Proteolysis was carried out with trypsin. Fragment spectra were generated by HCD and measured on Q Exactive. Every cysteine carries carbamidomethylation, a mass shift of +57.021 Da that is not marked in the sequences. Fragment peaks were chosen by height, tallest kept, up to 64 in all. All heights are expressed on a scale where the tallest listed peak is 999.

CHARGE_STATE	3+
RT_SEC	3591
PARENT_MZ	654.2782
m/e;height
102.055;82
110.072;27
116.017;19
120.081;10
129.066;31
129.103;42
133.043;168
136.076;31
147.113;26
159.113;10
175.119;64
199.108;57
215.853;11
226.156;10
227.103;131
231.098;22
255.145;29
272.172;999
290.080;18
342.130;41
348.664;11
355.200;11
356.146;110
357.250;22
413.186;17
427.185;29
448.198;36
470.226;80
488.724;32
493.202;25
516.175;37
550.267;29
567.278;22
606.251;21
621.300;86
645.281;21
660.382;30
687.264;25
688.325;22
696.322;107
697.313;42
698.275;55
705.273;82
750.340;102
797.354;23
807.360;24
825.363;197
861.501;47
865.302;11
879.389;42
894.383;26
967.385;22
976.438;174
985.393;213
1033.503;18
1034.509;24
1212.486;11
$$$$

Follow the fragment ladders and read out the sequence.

Given a precursor m/z of 654.2782 and a charge of 3+, the neutral mass equals 1959.813 Da.

y series | from C-terminus | start H2O + H+ (19.018):
y1 175.119: +156.101 = R
y2 272.172: +97.053 = P
y4 550.267: +278.095 = a gap, perhaps D + Y, or F + M, or M + M(+15.99)
y5 621.300: +71.033 = A
y6 750.340: +129.040 = E
y7 879.389: +129.049 = E
y8 976.438: +97.049 = P
Delta (MH+ - last y): 984.38 = an unresolved gap

The b series is read from the N-terminus and starts from a proton (1.007):
b2 226.156: +225.149 = a gap, perhaps K + P
b3 355.200: +129.044 = E
b4 470.226: +115.026 = D
b5 567.278: +97.052 = P
b6 696.322: +129.044 = E
b7 825.363: +129.041 = E
b8 985.393: +160.030 = C(+57.02)

Putting the steps together: <gap 225.149>EDPEECPEEA<gap 278.095>PR. This is not a full sequence.

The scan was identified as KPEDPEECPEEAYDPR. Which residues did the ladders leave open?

KP accounts for the 225.149 gap (calc. 225.148).
YD accounts for the 278.095 gap (calc. 278.090).
Its calculated mass is 1959.816 Da, and the precursor gives 1959.813.

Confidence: 0.99
Assigned peaks:
| m/z | ion |
|---|---|
| 102.055 | imm(E) |
| 133.043 | imm(C(cam)) |
| 136.076 | imm(Y) |
| 175.119 | y1+ |
| 226.156 | b2+ |
| 227.103 | b4-NH3++ |
| 255.145 | y2-NH3+ |
| 272.172 | y2+ |
| 290.080 | internal EC |
| 342.130 | internal PED |
| 348.664 | b6++ |
| 355.200 | b3+ |
| 356.146 | internal PEE |
| 413.186 | b7++ |
| 427.185 | internal PEEA |
| 470.226 | b4+ |
| 488.724 | y8++ |
| 493.202 | b8++ |
| 516.175 | internal PEEC |
| 550.267 | y4+ |
| 567.278 | b5+ |
| 606.251 | b10++ |
| 621.300 | y5+ |
| 696.322 | b6+ |
| 705.273 | internal PEEAYD |
| 750.340 | y6+ |
| 807.360 | b7-H2O+ |
| 825.363 | b7+ |
| 879.389 | y7+ |
| 967.385 | b8-H2O+ |
| 976.438 | y8+ |
| 985.393 | b8+ |